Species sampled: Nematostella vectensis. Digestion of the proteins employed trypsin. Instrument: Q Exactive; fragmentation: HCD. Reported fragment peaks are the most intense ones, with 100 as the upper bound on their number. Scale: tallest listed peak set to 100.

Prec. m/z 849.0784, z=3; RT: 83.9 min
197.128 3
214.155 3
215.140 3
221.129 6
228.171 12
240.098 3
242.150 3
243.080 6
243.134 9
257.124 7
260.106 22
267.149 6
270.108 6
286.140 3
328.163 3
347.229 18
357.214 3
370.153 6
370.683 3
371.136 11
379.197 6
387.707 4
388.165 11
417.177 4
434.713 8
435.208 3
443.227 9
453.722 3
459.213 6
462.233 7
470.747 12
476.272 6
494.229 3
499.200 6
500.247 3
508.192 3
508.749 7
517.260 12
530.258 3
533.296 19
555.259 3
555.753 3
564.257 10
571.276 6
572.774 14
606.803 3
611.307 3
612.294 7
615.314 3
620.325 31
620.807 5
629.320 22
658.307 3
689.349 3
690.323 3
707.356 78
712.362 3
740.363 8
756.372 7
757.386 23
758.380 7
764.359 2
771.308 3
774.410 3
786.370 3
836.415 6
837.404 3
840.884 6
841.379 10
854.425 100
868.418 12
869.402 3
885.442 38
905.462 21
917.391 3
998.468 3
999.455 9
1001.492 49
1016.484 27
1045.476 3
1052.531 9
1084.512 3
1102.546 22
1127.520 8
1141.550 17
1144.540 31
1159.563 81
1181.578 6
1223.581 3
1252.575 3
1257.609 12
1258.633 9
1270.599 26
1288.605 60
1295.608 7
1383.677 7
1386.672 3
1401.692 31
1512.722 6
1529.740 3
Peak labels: 347.229 [y3+ +TVK]; 476.272 [y4+ +E]; 533.296 [y5+ +G]; 267.149 [y5++]; 620.325 [y6+ +S]; 707.356 [y7+ +S]; 854.425 [y8+ +F]; 1001.492 [y9+ +F]; 1102.546 [y10+ +T]; 1159.563 [y11+ +G]; 1288.605 [y12+ +E]; 1401.692 [y13+ +I]; 1529.740 [y14+ +Q]; 1223.581 [y22++]; 228.171 [b2+ +VK]; 357.214 [b3+ +E]; 629.320 [b6+ +NSA]; 757.386 [b7+ +Q]; 379.197 [b7++]; 885.442 [b8+ +Q]; 443.227 [b8++]; 1016.484 [b9+ +M]; 508.749 [b9++]; 1144.540 [b10+ +Q]; 572.774 [b10++]; 1386.672 [b12+ +IE]; 689.349 [y7-H2O+]; 690.323 [y7-NH3+]; 836.415 [y8-H2O+]; 837.404 [y8-NH3+]; 1141.550 [y11-H2O+]; 571.276 [y11-H2O++]; 1270.599 [y12-H2O+]; 1383.677 [y13-H2O+]; 1512.722 [y14-NH3+]; 756.372 [y14-H2O++]; 612.294 [b6-NH3+]; 740.363 [b7-NH3+]; 370.683 [b7-NH3++]; 868.418 [b8-NH3+]; 434.713 [b8-NH3++]; 998.468 [b9-H2O+]; 999.455 [b9-NH3+]; 1127.520 [b10-NH3+]; 564.257 [b10-NH3++]; 620.807 [b11-NH3++]; 764.359 [b14-NH3++]; 214.155 [internal QI-CO]; 215.140 [internal IE-CO]; 242.150 [internal QI]; 243.134 [internal IE]; 257.124 [internal QQ]; 260.106 [internal QM]; 328.163 [internal AQQ]; 388.165 [internal QQM]
ID: VKENSAQQMQIEGTFFSSGETVK
ID confidence: near certain, 99%
Next best: none found
Formula: C109H173N29O39S
Calculated monoisotopic mass: 2544.2166 Da
Explained intensity: 79%
Cleavages seen: 18 of 22
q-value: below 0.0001
Taxon: Nematostella vectensis
Order taken from the database: N4-A6, T21-K23
Likely interfering peptide: C[Carbamidomethyl]DKNEFPGNLWYR, 2+, precursor 849.89. Ions: 905.462 [y7+]; 1052.531 [y8+]; 1181.578 [y9+]; 1295.608 [y10+]